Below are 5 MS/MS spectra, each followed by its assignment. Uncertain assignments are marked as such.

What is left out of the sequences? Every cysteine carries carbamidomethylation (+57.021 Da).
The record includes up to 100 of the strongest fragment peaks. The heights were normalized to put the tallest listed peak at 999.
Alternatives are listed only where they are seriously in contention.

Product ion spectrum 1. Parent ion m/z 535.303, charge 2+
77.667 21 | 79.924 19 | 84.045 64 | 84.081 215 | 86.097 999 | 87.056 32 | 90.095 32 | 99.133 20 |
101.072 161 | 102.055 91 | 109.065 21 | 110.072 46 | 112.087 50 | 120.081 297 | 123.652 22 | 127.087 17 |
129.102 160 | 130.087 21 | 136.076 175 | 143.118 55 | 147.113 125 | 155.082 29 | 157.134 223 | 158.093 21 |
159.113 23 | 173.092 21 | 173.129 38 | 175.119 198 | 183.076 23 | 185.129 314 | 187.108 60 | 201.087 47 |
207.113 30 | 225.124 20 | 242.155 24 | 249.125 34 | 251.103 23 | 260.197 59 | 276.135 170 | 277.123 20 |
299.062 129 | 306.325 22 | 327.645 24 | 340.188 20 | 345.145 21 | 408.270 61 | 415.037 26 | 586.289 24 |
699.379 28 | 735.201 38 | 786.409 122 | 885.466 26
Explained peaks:
242.155 y2
586.289 y5
699.379 y6
786.409 y7
885.466 y8
185.129 b2
157.134 a2
84.045 immonium E-H2O
86.097 immonium L/I
101.072 immonium Q
102.055 immonium E
Best match: LAVSLQSESK(+8), probability 65%

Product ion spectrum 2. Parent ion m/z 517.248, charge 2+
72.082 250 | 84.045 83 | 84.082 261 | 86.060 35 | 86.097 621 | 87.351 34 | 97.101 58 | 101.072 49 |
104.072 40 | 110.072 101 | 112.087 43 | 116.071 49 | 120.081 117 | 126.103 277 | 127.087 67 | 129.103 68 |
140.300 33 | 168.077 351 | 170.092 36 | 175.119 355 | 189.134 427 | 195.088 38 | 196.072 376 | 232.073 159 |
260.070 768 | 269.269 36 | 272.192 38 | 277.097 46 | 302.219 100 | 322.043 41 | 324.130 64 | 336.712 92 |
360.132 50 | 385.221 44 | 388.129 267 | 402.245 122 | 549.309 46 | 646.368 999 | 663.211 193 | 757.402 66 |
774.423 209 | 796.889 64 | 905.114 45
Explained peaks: no assignments
Best match: unidentified

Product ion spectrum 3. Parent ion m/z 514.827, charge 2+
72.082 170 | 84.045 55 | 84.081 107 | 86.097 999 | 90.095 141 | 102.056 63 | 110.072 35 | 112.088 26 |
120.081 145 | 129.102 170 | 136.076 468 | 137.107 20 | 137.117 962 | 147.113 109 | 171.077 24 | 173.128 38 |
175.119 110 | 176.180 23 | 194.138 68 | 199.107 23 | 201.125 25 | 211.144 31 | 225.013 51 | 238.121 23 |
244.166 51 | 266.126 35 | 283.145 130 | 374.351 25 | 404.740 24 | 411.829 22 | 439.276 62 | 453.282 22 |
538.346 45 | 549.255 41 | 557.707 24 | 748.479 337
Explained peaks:
439.276 y5
538.346 y6
748.479 y8
137.117 y1-H2O
72.082 immonium V
86.097 immonium L/I
Best match: SGK(+8)PLVGGGIK(+8), probability 50%

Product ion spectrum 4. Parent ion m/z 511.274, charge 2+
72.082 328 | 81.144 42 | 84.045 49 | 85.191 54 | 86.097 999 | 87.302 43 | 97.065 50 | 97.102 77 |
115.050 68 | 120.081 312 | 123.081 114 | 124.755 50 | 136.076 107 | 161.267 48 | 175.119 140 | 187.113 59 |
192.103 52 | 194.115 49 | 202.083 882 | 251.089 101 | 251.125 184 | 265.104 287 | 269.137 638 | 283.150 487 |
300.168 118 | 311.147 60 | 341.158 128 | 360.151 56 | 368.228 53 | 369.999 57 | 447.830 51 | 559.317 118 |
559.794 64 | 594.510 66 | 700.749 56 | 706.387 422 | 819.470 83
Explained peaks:
175.119 y1
559.317 y5
706.387 y6
819.470 y7
202.083 b2
368.228 y3-NH3
86.097 immonium L/I
120.081 immonium F
Best match: SNIFSSPIR with an M+1 precursor, probability 85%
PTMs: none

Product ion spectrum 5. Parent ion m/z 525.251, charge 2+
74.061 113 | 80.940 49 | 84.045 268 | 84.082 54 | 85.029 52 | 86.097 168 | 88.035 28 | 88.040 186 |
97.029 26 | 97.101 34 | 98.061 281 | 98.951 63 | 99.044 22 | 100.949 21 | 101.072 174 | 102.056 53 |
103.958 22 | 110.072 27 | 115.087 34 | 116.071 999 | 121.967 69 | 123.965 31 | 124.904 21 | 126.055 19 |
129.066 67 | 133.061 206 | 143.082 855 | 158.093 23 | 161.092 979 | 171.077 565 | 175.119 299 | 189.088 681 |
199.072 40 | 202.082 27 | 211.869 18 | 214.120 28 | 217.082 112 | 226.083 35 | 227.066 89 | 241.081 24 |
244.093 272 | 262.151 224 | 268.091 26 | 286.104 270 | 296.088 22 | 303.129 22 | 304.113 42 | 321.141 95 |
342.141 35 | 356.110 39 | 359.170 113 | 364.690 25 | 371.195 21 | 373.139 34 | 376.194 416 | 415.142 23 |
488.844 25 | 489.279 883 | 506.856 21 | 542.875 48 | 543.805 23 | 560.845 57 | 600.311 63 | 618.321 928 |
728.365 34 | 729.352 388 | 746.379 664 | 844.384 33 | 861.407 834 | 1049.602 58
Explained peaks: no assignments
Best match: no confident match

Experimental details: Proteolytic enzyme: trypsin. Mass spectrometer: Q Exactive Plus. Multiply charged fragments may be listed at their singly charged m/z, since the data were charge-deconvoluted.